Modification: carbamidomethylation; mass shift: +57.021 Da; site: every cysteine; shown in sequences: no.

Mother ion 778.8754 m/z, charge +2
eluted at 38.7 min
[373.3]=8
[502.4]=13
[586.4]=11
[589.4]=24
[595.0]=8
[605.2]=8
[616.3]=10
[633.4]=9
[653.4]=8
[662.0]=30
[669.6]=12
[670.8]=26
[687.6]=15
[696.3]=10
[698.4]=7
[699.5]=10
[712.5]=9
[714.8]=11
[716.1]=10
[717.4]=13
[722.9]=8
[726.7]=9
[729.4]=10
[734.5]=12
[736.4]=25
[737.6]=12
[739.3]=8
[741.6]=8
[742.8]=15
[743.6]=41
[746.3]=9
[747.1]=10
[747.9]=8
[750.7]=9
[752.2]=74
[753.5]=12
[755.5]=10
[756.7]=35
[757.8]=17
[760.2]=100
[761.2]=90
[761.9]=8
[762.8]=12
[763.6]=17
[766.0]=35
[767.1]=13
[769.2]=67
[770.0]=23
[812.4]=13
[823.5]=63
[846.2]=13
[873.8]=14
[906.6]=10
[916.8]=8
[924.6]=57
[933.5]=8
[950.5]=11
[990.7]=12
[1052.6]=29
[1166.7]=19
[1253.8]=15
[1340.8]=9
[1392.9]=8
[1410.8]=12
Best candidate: TDSSNQTSFSELLK
Estimated confidence: 99%
Modified residues: none
Chemical formula: C65H105N17O27
Precursor error: -0.2 ppm
Cleavages seen: 11 of 13
Protein's organism: Bacillus subtilis
Neutral mass: 1555.736 Da
Order taken from the database: T1-D2
Marked peaks: 373.3 y3, 502.4 y4, 589.4 y5, 605.2 a6, 616.3 b6-NH3, 633.4 b6, 662.0 y12-H2O²⁺, 670.8 y12²⁺, 717.4 b7-NH3, 734.5 b7, 736.4 y6, 737.6 y6 13C, 823.5 y7, 906.6 y8-H2O, 924.6 y8, 1052.6 y9, 1166.7 y10, 1253.8 y11, 1340.8 y12, 1410.8 b13

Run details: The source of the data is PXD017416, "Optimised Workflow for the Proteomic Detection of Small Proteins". The biological material was derived from Bacillus subtilis subsp. subtilis str. 168. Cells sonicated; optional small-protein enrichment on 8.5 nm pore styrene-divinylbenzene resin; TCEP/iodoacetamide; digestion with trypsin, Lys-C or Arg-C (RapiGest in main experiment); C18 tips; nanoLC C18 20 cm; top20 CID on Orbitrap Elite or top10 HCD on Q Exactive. Experimental condition: strain: 168 trp+; material: cells (intracellular proteins); extract: Lys-C digest; method: LTQ Orbitrap Elite, CID. Digestion: trypsin. Ions fragmented via CID. Fragment tolerance: 0.5 m/z.